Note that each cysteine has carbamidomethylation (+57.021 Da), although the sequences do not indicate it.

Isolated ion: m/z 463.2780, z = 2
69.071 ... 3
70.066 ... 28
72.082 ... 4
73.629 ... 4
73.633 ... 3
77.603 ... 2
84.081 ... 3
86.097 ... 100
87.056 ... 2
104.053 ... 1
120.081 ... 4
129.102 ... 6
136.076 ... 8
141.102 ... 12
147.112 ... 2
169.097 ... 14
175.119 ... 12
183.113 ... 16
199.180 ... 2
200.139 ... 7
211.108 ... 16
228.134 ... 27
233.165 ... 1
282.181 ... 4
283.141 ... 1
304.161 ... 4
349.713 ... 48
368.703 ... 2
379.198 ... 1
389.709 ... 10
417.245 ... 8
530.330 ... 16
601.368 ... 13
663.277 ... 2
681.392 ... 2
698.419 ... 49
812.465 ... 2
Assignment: INPALLER
Assignment confidence: 99%
Modified residues: none
Calculated monoisotopic mass: 924.5393 Da
Explained intensity: 83%
Bonds covered: 7 of 7
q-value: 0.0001
Protein match: Small monomeric GTPase (NEMVEDRAFT_v1g240618, A7RTS1)
Observed mass: 924.541 Da
Stretches of unproven order: none
Peak annotations:
P immonium	70.066
L/I immonium	86.097
N immonium	87.056
internal PA-CO	141.102
internal PA	169.097
y1	175.119
a2	200.139
b2-NH3	211.108
b2	228.134
internal PAL	282.181
internal NPA	283.141
y2	304.161
y6²⁺	349.713
b4-NH3	379.198
y3	417.245
y4	530.330
y5	601.368
y6-NH3	681.392
y6	698.419
y7	812.465

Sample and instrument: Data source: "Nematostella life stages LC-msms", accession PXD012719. Sample organism: Nematostella vectensis. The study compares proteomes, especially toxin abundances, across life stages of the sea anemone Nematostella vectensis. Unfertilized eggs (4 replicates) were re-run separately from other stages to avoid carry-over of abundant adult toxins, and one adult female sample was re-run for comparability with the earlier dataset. The protein sample was treated with trypsin for digestion. Mass spectrometer: Q Exactive. Fragmentation method: HCD.